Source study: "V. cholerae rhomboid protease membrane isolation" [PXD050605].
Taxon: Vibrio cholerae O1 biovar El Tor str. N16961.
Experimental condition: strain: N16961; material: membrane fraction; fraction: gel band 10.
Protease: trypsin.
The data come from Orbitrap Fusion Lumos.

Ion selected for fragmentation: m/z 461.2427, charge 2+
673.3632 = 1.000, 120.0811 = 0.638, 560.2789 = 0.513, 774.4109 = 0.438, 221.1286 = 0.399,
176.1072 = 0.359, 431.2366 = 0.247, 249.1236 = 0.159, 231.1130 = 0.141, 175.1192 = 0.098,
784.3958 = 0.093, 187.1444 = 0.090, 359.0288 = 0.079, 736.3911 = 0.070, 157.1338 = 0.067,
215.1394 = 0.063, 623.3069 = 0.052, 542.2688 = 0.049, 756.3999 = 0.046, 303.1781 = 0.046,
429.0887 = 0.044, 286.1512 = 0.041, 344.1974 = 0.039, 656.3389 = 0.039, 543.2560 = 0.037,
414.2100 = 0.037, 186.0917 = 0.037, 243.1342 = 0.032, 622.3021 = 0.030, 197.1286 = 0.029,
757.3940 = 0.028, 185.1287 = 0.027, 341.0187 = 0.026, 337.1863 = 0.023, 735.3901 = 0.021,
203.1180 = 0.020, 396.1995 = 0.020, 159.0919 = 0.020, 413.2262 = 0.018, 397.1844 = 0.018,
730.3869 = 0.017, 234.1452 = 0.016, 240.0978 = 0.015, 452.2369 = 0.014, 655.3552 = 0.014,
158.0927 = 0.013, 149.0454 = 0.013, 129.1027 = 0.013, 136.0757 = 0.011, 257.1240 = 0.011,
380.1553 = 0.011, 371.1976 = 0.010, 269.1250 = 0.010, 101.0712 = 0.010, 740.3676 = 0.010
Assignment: FTLEQQR
Estimated confidence: possible
Competing matches: FTIEQQR (possible)
These differ only by I and L, which have the same mass.
Fragment annotation (top candidate):
175.1192,y1
303.1781,y2
431.2366,y3
560.2789,y4
673.3632,y5
337.1863,y5(2+)
774.4109,y6
249.1236,b2
158.0927,y1-NH3
286.1512,y2-NH3
413.2262,y3-H2O
414.2100,y3-NH3
542.2688,y4-H2O
543.2560,y4-NH3
655.3552,y5-H2O
656.3389,y5-NH3
756.3999,y6-H2O
231.1130,b2-H2O
344.1974,b3-H2O
221.1286,a2
452.2369,precursor-H2O(2+)
187.1444,internal-TL-CO
197.1286,internal-TL-H2O
215.1394,internal-TL
243.1342,internal-LE
257.1240,internal-QQ
101.0712,immonium Q
120.0811,immonium F